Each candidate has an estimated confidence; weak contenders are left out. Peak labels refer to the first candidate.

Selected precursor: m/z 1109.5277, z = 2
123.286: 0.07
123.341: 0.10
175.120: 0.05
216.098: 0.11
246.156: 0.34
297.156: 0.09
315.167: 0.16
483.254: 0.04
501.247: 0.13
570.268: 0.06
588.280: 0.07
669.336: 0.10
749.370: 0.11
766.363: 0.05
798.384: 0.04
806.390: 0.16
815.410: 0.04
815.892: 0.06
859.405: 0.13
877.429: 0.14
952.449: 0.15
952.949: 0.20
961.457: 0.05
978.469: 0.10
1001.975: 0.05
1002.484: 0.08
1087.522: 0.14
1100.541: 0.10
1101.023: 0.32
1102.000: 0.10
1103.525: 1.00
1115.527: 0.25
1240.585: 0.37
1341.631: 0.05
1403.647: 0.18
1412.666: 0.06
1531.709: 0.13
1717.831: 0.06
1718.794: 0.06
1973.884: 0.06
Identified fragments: y1 = 175.120 | y2 = 246.156 | y7 = 749.370 | y8 = 806.390 | y9 = 877.429 | y11 = 1103.525 | y12 = 1240.585 | y13 = 1403.647 | y14 = 1531.709 | y14^2 = 766.363 | y15^2 = 815.892 | y16^2 = 859.405 | y17^2 = 952.449 | y18^2 = 1001.975 | b2 = 216.098 | b3 = 315.167 | b4 = 501.247 | b5 = 588.280 | b7 = 815.410 | b8 = 978.469 | b9 = 1115.527 | b11 = 1341.631 | b12 = 1412.666 | b3-H2O = 297.156 | b5-H2O = 570.268 | b6-H2O = 669.336 | b7-NH3 = 798.384 | p-NH3^2 = 1101.023 | y17^2+i = 952.949 | y18^2+i = 1002.484
Call: NTVWSVQYHPEAGPGPHDAR, confident, 99%
PTMs: none | Chemical formula: C98H140N30O30 | Calculated monoisotopic mass: 2217.0352 Da | Explained intensity: 86% | Residues the ladder does not order: N1-T2, P10-E11, P14-D18

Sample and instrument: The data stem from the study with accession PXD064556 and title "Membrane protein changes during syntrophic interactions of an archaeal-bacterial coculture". Organisms in this study: Nitratidesulfovibrio vulgaris str. Hildenborough and Methanococcus maripaludis S2. Sample conditions: treatment: monoculture; material: whole cells; medium: CCMA medium, anaerobic, 37 °C; time: stationary phase. Digest: trypsin. MS/MS on Orbitrap Exploris 480, fragmentation by HCD.